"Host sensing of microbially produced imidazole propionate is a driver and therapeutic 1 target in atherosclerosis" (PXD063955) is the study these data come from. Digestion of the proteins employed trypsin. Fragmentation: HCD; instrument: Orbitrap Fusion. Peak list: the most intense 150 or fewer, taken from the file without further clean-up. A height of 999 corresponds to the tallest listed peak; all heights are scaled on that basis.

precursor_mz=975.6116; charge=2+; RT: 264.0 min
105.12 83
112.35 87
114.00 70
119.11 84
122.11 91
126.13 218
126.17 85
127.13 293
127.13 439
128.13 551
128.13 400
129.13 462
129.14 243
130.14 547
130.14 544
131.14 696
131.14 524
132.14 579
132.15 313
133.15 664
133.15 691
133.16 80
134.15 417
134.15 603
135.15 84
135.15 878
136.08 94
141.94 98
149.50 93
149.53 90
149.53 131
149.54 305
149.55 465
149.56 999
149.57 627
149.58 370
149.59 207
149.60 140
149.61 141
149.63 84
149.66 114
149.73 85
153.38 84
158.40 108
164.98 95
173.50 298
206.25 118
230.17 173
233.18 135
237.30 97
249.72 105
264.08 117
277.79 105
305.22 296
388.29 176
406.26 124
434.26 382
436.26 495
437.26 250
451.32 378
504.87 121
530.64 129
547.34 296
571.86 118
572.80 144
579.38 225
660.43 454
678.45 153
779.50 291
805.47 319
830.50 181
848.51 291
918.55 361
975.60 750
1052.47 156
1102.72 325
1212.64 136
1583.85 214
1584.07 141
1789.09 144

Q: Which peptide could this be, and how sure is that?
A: [+304.2071]-EILSTPLLTVQK[+304.2071] (99%)

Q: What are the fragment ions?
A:
* 451.32 = y1 +K[+304.2071]
* 579.38 = y2 +Q
* 678.45 = y3 +V
* 779.50 = y4 +T
* 1102.72 = y7 +PLL
* 434.26 = b1 +[+304.2071]-E
* 547.34 = b2 +I
* 660.43 = b3 +L
* 848.51 = b5 +ST
* 830.50 = b5-H2O
* 406.26 = a1
* 305.22 = whole tag
* 126.13 = reporter
* 127.13 = reporter
* 127.13 = reporter
* 128.13 = reporter
* 128.13 = reporter
* 129.13 = reporter
* 129.14 = reporter
* 130.14 = reporter
* 130.14 = reporter
* 131.14 = reporter
* 131.14 = reporter
* 132.14 = reporter
* 132.15 = reporter
* 133.15 = reporter
* 133.15 = reporter
* 134.15 = reporter
* 134.15 = reporter
* 135.15 = reporter
* 135.15 = reporter

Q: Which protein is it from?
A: 5-taurinomethyluridine-[tRNA] synthase subunit MTO1, mitochondrial (Mto1, Q923Z3), residues 140 to 151.

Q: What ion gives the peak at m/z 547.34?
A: The peak at m/z 547.34 is assigned to b2, which represents the first 2 residues (EI), charge 1+.